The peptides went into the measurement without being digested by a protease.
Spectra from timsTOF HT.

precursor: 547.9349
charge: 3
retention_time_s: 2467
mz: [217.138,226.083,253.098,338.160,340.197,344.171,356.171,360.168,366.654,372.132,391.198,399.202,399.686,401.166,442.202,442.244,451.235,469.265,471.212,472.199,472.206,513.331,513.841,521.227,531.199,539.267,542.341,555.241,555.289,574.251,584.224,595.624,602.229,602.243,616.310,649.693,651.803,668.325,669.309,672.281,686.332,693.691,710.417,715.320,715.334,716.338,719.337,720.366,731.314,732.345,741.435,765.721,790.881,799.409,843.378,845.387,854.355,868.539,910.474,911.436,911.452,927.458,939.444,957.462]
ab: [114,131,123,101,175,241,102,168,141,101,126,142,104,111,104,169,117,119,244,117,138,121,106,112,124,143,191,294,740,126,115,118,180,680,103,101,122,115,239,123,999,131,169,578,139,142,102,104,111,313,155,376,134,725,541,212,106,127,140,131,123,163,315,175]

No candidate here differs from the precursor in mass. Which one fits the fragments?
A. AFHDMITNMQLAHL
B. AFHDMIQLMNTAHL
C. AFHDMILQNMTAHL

B. Series b and y, matched ions: 6 for A, 10 for B and 7 for C.

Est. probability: 0.99
Annotated peaks:
| m/z | ion |
|---|---|
| 340.197 | y3 |
| 555.289 | y5 |
| 686.332 | y6 |
| 799.409 | y7 |
| 927.458 | y8 |
| 356.171 | b3 |
| 602.243 | b5 |
| 715.320 | b6 |
| 843.378 | b7 |
| 651.803 | b11++ |
| 668.325 | y6-H2O |
| 669.309 | y6-NH3 |
| 391.198 | y7-H2O++ |
| 338.160 | b3-H2O |
| 584.224 | b5-H2O |
| 939.444 | b8-NH3 |
| 531.199 | int FHDM |